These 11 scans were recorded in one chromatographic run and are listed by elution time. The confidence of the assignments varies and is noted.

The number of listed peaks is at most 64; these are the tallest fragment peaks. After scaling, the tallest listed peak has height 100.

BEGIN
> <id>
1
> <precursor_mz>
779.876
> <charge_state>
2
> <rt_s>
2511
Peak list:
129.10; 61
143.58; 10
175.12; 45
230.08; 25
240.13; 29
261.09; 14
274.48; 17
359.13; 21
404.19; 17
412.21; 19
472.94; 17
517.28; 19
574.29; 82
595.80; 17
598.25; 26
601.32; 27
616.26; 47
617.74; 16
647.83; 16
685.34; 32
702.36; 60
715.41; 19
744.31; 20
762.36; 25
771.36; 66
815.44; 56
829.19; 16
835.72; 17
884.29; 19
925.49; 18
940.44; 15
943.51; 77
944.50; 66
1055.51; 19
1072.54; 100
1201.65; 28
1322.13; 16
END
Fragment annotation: 175.12 [y1 +R], 404.19 [y3 +ND], 517.28 [y4 +L], 574.29 [y5 +G], 702.36 [y6 +Q], 815.44 [y7 +L], 943.51 [y8 +Q], 1072.54 [y9 +E], 230.08 [b2 +[Formyl]-SN], 359.13 [b3 +E], 616.26 [b5 +KE], 744.31 [b6 +Q], 685.34 [y6-NH3], 925.49 [y8-H2O], 1055.51 [y9-NH3], 598.25 [b5-H2O], 771.36 [p-NH3^2]
Likeliest peptide: [Formyl]-SNEKEQLQGLNDR
ID confidence: probable
Alternative assignments: none close
PTMs: formylation on the N-terminus | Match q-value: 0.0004 | From protein: Neurofilament medium polypeptide (Nefm, P08553) | Order taken from the database: S1-N2, N11-D12

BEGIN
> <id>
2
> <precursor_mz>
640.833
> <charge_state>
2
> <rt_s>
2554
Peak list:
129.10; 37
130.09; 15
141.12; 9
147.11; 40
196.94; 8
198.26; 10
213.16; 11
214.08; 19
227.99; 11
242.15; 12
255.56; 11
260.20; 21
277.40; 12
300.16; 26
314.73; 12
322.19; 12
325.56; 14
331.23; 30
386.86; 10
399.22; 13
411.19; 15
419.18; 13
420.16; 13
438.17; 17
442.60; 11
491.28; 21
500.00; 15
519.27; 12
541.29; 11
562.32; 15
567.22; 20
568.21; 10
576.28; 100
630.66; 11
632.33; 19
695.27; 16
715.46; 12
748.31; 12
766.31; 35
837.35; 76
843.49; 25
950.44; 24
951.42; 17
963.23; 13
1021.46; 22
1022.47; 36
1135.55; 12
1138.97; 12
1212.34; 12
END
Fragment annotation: 147.11 [y1 +K], 260.20 [y2 +L], 331.23 [y3 +A], 843.49 [y8], 214.08 [b2 +[Formyl]-NA], 438.17 [b4 +SH], 567.22 [b5 +E], 695.27 [b6 +Q], 766.31 [b7 +A], 837.35 [b8 +A], 419.18 [b8^2], 950.44 [b9 +I], 1021.46 [b10 +A], 129.10 [y1-H2O], 130.09 [y1-NH3], 420.16 [b4-H2O], 748.31 [b7-H2O]
Likeliest peptide: [Formyl]-NASHEQAAIALK
ID confidence: probable
Alternative assignments: none close
PTMs: formylation on the N-terminus | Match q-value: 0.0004 | From protein: Disks large homolog 4 (Dlg4, Q62108) | Order taken from the database: N1-A2, S3-H4

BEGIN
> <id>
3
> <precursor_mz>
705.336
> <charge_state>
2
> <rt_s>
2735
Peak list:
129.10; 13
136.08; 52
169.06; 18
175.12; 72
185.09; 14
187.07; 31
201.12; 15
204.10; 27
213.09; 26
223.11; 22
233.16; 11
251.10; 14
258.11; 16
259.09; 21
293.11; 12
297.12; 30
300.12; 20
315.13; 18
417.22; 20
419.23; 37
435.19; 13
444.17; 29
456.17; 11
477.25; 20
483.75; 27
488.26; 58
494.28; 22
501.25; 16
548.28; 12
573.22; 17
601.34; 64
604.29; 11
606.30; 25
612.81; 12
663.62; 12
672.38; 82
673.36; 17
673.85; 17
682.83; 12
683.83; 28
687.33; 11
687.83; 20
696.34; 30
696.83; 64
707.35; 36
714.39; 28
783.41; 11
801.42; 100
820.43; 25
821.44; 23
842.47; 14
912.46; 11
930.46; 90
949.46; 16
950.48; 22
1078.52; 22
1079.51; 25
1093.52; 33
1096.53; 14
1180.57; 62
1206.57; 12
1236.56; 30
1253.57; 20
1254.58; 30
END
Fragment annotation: 175.12 [y1 +R], 494.28 [y3 +YR], 419.23 [y6^2 +ITE], 483.75 [y7^2 +E], 187.07 [b2 +[Formyl]-SA], 315.13 [b3 +Q], 444.17 [b4 +E], 573.22 [b5 +E], 477.25 [y3-NH3], 606.30 [y4-NH3], 707.35 [y5-NH3], 820.43 [y6-NH3], 949.46 [y7-NH3], 1078.52 [y8-NH3], 1206.57 [y9-NH3], 169.06 [b2-H2O], 297.12 [b3-H2O], 696.34 [p-H2O^2], 696.83 [p-NH3^2], 136.08 [imm Y], 1079.51 [y8-NH3 13C]
Likeliest peptide: [Formyl]-SAQEEITEYRR
ID confidence: probable
Alternative assignments: none close
PTMs: formylation on the N-terminus | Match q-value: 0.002 | From protein: Neurofilament heavy polypeptide (Nefh, P19246) | Order taken from the database: S1-A2, I6-E8, Y9-R10

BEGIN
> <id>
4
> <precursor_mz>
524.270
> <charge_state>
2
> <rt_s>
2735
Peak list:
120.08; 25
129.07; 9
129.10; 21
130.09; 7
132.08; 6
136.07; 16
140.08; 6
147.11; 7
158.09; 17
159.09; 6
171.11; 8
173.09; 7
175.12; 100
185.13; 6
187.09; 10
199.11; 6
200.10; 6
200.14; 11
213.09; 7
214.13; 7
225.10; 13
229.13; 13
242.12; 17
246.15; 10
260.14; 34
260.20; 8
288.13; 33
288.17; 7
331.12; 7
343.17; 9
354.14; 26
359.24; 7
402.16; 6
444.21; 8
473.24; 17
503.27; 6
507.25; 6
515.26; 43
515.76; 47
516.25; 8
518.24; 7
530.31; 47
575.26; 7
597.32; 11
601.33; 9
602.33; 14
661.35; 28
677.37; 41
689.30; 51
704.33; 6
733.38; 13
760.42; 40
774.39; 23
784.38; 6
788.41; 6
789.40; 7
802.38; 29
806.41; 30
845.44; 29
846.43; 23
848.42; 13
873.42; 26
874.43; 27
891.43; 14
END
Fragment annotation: 175.12 [y1 +R], 246.15 [y2 +A], 359.24 [y3 +L], 530.31 [y5 +GN], 677.37 [y6 +F], 806.41 [y7 +E], 242.12 [b2 +[Formyl]-GR], 518.24 [b4 +EF], 575.26 [b5 +G], 288.13 [b5^2], 689.30 [b6 +N], 802.38 [b7 +L], 873.42 [b8 +A], 158.09 [y1-NH3], 229.13 [y2-NH3], 788.41 [y7-H2O], 225.10 [b2-NH3], 354.14 [b3-NH3], 784.38 [b7-H2O], 214.13 [a2], 343.17 [a3], 774.39 [a7], 515.26 [p-H2O^2], 515.76 [p-NH3^2], 185.13 [internal-LA], 120.08 [imm F]
Likeliest peptide: [Formyl]-GREFGNLAR
ID confidence: probable
Alternative assignments: none close
PTMs: formylation on the N-terminus | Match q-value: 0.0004 | From protein: Cytochrome b-c1 complex subunit 8 (Uqcrq, Q9CQ69) | Order taken from the database: G1-R2

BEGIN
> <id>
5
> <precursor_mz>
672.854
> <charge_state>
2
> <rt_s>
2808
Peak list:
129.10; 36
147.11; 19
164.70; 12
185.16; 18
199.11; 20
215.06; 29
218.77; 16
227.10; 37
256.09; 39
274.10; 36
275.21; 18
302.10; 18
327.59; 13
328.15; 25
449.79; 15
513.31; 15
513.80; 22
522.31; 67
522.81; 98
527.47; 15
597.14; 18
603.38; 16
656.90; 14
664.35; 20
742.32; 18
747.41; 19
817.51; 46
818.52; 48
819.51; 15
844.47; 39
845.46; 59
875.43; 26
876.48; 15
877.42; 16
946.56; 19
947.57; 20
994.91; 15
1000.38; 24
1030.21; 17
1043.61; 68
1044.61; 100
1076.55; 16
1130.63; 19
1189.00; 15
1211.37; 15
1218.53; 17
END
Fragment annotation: 147.11 [y1 +K], 275.21 [y2 +K], 603.38 [y5 +TNL], 817.51 [y7 +TL], 946.56 [y8 +E], 1043.61 [y9 +P], 522.31 [y9^2], 1130.63 [y10 +S], 215.06 [b2 +[Formyl]-EG], 302.10 [b3 +S], 742.32 [b7], 129.10 [y1-H2O], 513.31 [y9-H2O^2], 513.80 [y9-NH3^2], 274.10 [a3], 664.35 [p-NH3^2], 328.15 [internal-PET], 818.52 [y7 13C], 947.57 [y8 13C]
Likeliest peptide: [Formyl]-EGSPETLTNLKK
ID confidence: likely
Alternative assignments: none close

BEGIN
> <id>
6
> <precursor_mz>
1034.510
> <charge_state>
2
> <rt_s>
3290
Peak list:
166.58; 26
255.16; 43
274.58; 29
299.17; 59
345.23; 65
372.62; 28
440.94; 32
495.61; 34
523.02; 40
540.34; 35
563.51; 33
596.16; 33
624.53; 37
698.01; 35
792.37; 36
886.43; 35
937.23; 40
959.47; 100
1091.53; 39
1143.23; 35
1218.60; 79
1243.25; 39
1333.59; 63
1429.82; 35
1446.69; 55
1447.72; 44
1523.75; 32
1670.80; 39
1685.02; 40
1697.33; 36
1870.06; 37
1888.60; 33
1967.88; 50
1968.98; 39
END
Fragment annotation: 345.23 [y3 +IGR], 959.47 [y8], 1218.60 [y11 +GTT], 1333.59 [y12 +D], 1446.69 [y13 +L], 792.37 [y14^2 +H], 1670.80 [y15 +S], 299.17 [b3 +NAL], 1091.53 [b11-H2O], 1447.72 [b14-H2O]
Likeliest peptide: NALVSHLDGTTPVC[Carbamidomethyl]E[Methyl]DIGR
ID confidence: unlikely
Alternative assignments: NALVSHLDGTTPVC[Carbamidomethyl]ED[Methyl]IGR (unlikely)
Same sequence; the site is what is uncertain.

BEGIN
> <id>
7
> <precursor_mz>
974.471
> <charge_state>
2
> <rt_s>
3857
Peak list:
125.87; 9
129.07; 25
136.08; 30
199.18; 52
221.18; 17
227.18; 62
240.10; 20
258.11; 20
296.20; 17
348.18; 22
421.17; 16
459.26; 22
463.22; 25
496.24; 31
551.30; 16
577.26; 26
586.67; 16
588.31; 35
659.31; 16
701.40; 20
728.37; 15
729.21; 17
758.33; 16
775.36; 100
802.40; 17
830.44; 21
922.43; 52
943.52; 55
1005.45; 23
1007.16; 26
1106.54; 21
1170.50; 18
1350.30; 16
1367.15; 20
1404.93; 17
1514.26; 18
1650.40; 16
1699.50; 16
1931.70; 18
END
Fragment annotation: 348.18 [y3 +NSK], 463.22 [y4 +N[Deamidated]], 577.26 [y5 +N], 775.36 [y7 +PT], 922.43 [y8 +F], 1170.50 [y10 +TM[Oxidation]], 227.18 [b2 +LI], 758.33 [y7-NH3], 459.26 [b4-H2O], 199.18 [a2], 136.08 [imm Y]
Likeliest peptide: LIYSTSLTM[Oxidation]FPTNN[Deamidated]NSK
ID confidence: likely
Alternative assignments: LIYSTSLTM[Oxidation]FPTNNN[Deamidated]SK (unlikely)
Same sequence; the site is what is uncertain.

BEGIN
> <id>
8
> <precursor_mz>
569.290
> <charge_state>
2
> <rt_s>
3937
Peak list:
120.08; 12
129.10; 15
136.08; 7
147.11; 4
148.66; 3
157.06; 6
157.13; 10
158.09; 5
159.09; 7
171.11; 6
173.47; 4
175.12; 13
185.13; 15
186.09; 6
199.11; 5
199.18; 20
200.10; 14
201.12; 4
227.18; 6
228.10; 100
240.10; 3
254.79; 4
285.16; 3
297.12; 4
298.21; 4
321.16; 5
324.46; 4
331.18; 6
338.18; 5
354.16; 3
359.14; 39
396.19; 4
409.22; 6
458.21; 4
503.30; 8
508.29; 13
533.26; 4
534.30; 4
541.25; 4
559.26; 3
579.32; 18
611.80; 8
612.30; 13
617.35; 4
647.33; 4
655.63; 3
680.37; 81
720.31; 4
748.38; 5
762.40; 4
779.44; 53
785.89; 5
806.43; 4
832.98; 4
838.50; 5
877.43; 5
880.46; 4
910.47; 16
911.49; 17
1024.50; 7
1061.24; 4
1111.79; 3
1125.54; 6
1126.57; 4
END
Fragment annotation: 175.12 [y1 +R], 338.18 [y2 +Y], 409.22 [y3 +A], 508.29 [y4 +V], 579.32 [y5 +A], 680.37 [y6 +T], 779.44 [y7 +V], 910.47 [y8 +M], 157.06 [b2 +[Formyl]-GA], 228.10 [b3 +A], 359.14 [b4 +M], 458.21 [b5 +V], 559.26 [b6 +T], 158.09 [y1-NH3], 321.16 [y2-NH3], 762.40 [y7-NH3], 541.25 [b6-H2O], 200.10 [a3], 171.11 [internal-AV], 201.12 [internal-VT], 136.08 [imm Y]
Likeliest peptide: [Formyl]-GAAMVTAVAYR
ID confidence: probable
Alternative assignments: none close
PTMs: formylation on the N-terminus | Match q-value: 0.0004 | Order taken from the database: G1-A2

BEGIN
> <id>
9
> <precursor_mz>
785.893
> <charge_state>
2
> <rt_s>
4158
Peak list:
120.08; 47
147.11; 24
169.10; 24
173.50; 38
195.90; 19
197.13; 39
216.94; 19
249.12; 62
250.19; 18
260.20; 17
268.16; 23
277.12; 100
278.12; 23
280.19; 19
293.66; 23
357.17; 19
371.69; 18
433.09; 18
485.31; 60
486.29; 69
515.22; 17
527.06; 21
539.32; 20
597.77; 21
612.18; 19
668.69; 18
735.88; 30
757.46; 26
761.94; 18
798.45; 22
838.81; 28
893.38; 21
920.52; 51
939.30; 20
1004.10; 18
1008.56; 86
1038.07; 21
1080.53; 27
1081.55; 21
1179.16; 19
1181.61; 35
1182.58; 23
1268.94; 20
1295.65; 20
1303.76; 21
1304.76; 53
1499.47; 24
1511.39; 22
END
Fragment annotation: 147.11 [y1 +K], 260.20 [y2 +I], 486.29 [y4 +PQ[Deamidated]], 757.46 [y7 +SLA], 920.52 [y8 +Y], 1080.53 [y9 +C[Carbamidomethyl]], 1181.61 [y10 +T], 277.12 [b2 +FE], 249.12 [a2], 120.08 [imm F]
Likeliest peptide: FELTC[Carbamidomethyl]YSLAPQ[Deamidated]IK
ID confidence: probable
Alternative assignments: none close
PTMs: carbamidomethylation on C5 and deamidation on Q11 | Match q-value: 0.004 | From protein: Argininosuccinate synthase (Ass1, P16460) | Order taken from the database: F1-E2, S7-A9, P10-Q11

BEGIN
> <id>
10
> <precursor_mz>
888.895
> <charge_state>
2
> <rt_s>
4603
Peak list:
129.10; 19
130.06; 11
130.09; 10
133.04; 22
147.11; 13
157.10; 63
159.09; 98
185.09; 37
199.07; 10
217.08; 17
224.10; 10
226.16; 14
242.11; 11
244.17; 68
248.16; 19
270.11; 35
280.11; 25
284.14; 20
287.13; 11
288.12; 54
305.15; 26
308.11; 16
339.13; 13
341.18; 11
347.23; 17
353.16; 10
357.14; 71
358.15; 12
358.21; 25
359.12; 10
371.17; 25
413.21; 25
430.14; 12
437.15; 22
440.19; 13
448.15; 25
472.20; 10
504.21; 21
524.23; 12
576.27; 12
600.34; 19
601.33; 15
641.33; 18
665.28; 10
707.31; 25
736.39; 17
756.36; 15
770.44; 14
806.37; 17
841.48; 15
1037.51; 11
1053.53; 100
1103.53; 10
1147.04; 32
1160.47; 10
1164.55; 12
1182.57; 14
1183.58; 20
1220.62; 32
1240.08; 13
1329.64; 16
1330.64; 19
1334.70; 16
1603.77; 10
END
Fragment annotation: 147.11 [y1 +K], 248.16 [y2 +T], 347.23 [y3 +V], 641.33 [y5 +YM], 756.36 [y6 +D], 1053.53 [y9 +PSL], 1182.57 [y10 +E], 1329.64 [y11 +F], 217.08 [b2 +[Formyl]-TS], 288.12 [b3 +A], 448.15 [b4 +C[Carbamidomethyl]], 129.10 [y1-H2O], 130.09 [y1-NH3], 1164.55 [y10-H2O], 199.07 [b2-H2O], 270.11 [b3-H2O], 430.14 [b4-H2O], 413.21 [internal-PSLD], 437.15 [internal-C[Carbamidomethyl]FE], 576.27 [internal-PSLDY], 707.31 [internal-PSLDYM], 133.04 [imm C(cam)], 1183.58 [y10 13C], 1330.64 [y11 13C]
Likeliest peptide: [Formyl]-TSAC[Carbamidomethyl]FEPSLDYMVTK
ID confidence: likely
Alternative assignments: T[Formyl]SAC[Carbamidomethyl]FEPSLDYMVTK (unlikely); TS[Formyl]AC[Carbamidomethyl]FEPSLDYMVTK (unlikely)
Same sequence; the site is what is uncertain.
From protein: Carbamoyl-phosphate synthase [ammonia], mitochondrial (Cps1, Q8C196)

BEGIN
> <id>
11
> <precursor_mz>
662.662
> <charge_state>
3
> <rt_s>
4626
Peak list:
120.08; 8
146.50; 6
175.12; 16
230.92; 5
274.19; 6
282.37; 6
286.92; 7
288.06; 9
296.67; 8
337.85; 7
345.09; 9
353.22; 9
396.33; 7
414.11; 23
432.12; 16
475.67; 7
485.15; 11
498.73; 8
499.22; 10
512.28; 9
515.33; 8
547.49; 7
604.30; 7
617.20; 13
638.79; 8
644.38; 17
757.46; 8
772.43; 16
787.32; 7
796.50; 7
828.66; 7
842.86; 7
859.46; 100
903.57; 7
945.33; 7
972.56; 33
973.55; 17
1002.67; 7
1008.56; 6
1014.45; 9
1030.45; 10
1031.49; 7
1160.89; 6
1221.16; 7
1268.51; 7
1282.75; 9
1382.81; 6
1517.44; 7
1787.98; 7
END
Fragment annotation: 175.12 [y1 +R], 274.19 [y2 +V], 515.33 [y4 +QL], 644.38 [y5 +E], 772.43 [y6 +Q], 859.46 [y7 +S], 972.56 [y8 +I], 288.06 [b3 +C[Pyro-carbamidomethyl]SG], 345.09 [b4 +G], 432.12 [b5 +S], 617.20 [b8 +AGG], 414.11 [b5-H2O], 485.15 [b6-H2O]
Likeliest peptide: C[Pyro-carbamidomethyl]SGGSAGGLGNLISQEQLVR
ID confidence: likely
Alternative assignments: none close

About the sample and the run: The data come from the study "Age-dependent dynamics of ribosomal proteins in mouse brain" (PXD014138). The analysed material came from Mus musculus. The study examines how ribosomal protein composition changes with age in mouse brain tissues (cerebellum, hippocampus, cortex) compared with liver. Monosomes and polysomes were isolated at juvenile, young adult and mature adult ages and their proteins quantified by LC-MS/MS. Only one run is present, which appears to be a spectral library acquisition. Digestion enzyme: trypsin. Which instrument? Orbitrap Fusion.